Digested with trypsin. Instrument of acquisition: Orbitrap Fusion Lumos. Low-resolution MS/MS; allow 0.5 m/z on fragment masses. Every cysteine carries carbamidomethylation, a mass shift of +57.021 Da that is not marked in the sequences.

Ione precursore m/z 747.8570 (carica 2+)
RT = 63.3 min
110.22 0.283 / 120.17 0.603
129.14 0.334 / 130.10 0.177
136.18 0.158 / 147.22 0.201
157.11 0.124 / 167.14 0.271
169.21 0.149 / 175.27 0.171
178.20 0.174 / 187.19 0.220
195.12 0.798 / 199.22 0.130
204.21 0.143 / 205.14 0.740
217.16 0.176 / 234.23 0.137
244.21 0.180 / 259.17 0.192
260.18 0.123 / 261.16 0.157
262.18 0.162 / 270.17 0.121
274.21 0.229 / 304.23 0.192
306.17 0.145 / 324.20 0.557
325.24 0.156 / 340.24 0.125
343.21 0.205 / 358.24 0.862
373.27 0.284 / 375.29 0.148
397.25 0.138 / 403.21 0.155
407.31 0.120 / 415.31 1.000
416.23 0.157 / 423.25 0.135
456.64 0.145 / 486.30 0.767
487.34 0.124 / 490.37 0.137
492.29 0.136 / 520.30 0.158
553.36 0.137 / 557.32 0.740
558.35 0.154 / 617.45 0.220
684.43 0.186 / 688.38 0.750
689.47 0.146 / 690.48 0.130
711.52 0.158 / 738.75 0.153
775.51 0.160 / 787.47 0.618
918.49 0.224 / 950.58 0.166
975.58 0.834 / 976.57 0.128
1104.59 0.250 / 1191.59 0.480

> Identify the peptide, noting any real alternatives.
1. FGVSEGMVMAAGPGGK | firm

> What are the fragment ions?
415.31 = y5, 358.24 = y4, 975.58 = y11, 486.30 = y6, 688.38 = y8, 205.14 = b2, 557.32 = y7, 787.47 = y9, 1191.59 = y13, 129.14 = y1-H2O, 373.27 = b4-H2O, 1104.59 = y12, 918.49 = y10, 187.19 = y2-NH3 or b2-H2O, 147.22 = y1, 304.23 = b3, 244.21 = y3-NH3, 520.30 = b5, 416.23 = y5 isotope, 261.16 = y3, 558.35 = y7 isotope, 738.75 = precursor-H2O++, 689.47 = y8 isotope, 204.21 = y2, 397.25 = y5-H2O, 492.29 = a5, 976.57 = y11 isotope, 340.24 = y4-H2O, 487.34 = y6 isotope

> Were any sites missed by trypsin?
Count: 0.

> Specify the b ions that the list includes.
b2, b3 and b5.

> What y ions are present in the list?
y1, y2, y3, y4, y5, y6, y7, y8, y9, y10, y11, y12 and y13.